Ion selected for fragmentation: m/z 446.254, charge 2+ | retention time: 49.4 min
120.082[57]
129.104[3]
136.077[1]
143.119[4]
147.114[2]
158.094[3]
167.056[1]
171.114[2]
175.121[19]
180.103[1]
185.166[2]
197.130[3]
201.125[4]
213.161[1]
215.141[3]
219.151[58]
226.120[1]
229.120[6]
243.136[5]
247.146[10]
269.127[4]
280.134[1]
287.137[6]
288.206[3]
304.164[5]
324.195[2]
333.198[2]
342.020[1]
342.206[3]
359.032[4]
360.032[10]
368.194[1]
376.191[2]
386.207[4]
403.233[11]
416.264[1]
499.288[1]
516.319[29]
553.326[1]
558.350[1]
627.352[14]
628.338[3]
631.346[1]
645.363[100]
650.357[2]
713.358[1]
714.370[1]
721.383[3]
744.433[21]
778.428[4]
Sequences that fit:
1. FVELVER (99%)
Modifications: none
Monoisotopic mass: 890.4862 Da
Share of listed intensity explained: 86%
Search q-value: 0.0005
Neutral mass: 890.493 Da
Stretches of unproven order: none
Peak annotations:
120.082,immonium F
158.094,y1-NH3
175.121,y1
185.166,int. LV-CO
201.125,int. VE-CO
213.161,int. LV
215.141,int. EL-CO
219.151,a2
229.120,int. VE
243.136,int. EL
247.146,b2
287.137,y2-NH3
304.164,y2
324.195,int. VEL-H2O
342.206,int. VEL
376.191,b3
386.207,y3-NH3
403.233,y3
499.288,y4-NH3
516.319,y4
627.352,y5-H2O
628.338,y5-NH3
645.363,y5
744.433,y6

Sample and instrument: Digestion protease: trypsin. Mass spectrometer Orbitrap Fusion Lumos, fragmentation HCD.